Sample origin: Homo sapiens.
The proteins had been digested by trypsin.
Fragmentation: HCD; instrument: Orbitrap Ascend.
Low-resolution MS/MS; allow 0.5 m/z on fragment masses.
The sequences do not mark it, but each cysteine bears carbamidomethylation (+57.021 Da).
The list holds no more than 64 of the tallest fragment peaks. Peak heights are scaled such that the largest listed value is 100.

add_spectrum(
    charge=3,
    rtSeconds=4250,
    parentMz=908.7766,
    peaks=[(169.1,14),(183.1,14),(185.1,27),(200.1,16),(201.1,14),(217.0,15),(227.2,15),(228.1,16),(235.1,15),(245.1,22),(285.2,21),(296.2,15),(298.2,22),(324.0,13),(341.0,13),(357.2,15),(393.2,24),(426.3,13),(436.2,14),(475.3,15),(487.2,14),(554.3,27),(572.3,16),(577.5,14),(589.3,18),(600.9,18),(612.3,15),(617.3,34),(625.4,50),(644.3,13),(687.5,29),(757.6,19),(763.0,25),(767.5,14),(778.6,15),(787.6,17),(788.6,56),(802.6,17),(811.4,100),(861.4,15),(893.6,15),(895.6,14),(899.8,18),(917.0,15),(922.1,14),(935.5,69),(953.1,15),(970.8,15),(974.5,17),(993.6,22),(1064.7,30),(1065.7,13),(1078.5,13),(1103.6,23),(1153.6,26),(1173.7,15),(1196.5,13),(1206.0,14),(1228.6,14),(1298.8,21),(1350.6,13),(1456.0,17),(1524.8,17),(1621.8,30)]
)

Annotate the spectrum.
* 185.1 = y1+ +R(+10)
* 298.2 = y2+ +L
* 426.3 = y3+ +Q
* 554.3 = y4+ +Q
* 625.4 = y5+ +A
* 788.6 = y6+ +Y
* 935.5 = y7+ +F
* 1064.7 = y8+ +E
* 1298.8 = y10+ +SF
* 1524.8 = y12+ +PE
* 763.0 = y12++
* 1621.8 = y13+ +P
* 811.4 = y13++
* 235.1 = b2+ +YA
* 617.3 = b6+
* 861.4 = b8+ +PF
* 974.5 = b9+ +I
* 1103.6 = b10+ +E
* 600.9 = b11++ +P
* 757.6 = b14++ +PES
* 895.6 = b16++ +FE
* 802.6 = y13-H2O++
* 217.0 = b2-H2O+
* 393.2 = a4+
* 589.3 = a6+
* 1065.7 = y8+ isotope

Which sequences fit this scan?
1. YAGEPVPFIEPPESFEFYAQQLR(+10)	very strong

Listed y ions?
y1, y2, y3, y4, y5, y6, y7, y8, y10, y12 and y13.

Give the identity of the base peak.
m/z 811.4 is identified as y13++, representing the last 13 residues (PPESFEFYAQQLR), charge 2+.

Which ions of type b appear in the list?
b2, b6, b8, b9, b10, b11, b14 and b16.

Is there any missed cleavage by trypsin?
No site was missed.